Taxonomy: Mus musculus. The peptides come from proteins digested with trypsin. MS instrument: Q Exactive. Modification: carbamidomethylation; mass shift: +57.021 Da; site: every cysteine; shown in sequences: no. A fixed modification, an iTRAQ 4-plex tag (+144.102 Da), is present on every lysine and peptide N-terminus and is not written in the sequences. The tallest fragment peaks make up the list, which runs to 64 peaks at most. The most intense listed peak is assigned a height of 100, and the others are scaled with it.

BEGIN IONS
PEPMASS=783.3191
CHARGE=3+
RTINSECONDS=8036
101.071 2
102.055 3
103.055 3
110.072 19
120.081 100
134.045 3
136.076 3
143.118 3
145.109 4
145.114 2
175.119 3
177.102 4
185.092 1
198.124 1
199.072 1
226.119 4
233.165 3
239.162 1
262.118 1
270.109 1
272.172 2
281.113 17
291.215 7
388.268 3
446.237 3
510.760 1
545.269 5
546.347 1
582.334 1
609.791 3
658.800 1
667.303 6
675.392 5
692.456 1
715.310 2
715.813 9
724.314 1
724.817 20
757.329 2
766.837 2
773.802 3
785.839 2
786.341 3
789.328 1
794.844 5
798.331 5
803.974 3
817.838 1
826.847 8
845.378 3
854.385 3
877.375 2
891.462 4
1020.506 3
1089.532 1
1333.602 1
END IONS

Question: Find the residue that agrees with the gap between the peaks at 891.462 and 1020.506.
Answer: A gap of 129.044 fits glutamate (E), residue mass 129.043.

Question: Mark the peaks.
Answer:
y1	134.045
y2	281.113
b2	546.347
b3	675.392
b5	891.462
b5++	446.237
b6	1020.506
b6++	510.760
b10++	773.802
b7-H3PO4	1089.532
b7-H3PO4++	545.269
b8-H3PO4++	609.791
b9-H3PO4	1333.602
b9-H3PO4++	667.303
b10-H3PO4++	724.817
b11-H3PO4++	798.331
b12-H3PO4++	826.847
internal GFG	262.118
E immonium	102.055
F immonium	120.081
whole tag	145.109

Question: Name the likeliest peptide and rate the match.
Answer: KEESEES[+79.9663]EDDM[+15.9949]GFGLFD [0.99]

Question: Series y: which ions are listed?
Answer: y1 and y2.

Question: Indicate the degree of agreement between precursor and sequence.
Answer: That is an error of +1.0 ppm, since the calculated m/z is 783.3183.